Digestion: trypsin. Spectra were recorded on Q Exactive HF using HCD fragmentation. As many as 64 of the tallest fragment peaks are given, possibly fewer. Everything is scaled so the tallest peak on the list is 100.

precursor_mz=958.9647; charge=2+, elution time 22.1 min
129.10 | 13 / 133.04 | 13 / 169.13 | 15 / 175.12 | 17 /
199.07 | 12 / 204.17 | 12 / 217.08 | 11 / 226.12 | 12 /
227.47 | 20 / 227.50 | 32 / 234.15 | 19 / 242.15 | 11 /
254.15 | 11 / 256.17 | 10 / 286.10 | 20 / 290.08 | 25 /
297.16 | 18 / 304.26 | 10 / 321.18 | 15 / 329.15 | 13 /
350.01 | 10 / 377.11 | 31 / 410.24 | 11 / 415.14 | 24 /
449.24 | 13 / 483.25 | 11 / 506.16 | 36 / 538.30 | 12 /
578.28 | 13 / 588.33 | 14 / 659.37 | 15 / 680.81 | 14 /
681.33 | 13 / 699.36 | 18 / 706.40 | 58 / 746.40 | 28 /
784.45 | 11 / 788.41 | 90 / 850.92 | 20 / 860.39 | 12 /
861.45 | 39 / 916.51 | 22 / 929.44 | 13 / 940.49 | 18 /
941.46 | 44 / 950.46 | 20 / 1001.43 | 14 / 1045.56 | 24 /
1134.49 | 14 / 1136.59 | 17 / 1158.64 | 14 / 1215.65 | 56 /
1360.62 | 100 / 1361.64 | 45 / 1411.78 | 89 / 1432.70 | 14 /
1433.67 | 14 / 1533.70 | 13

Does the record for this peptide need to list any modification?
Yes. To be listed: carbamidomethylation on C3.

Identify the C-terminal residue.
K = lysine.

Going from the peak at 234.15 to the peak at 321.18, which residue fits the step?
Subtraction gives 87.03, which matches the residue mass of serine (S) (87.03).

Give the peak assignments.
y2 = 234.15, y3 = 321.18, y4 = 449.24, y5 = 578.28, y7 = 788.41, y8 = 916.51, y9 = 1045.56, y10 = 1158.64, y11 = 1215.65, y13 = 1411.78, y13++ = 706.40, y15++ = 850.92, b2 = 217.08, b3 = 377.11, b4 = 506.16, b9 = 1001.43, y1-H2O = 129.10, b2-H2O = 199.07, parent-NH3++ = 950.46, internal PVG = 254.15, internal C(cam)E = 290.08, Imm-C(cam) = 133.04

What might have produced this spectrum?
TDC(cam)EPVGLEKPIEQSSK
Probability correct: 99%

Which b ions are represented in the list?
b2, b3, b4 and b9.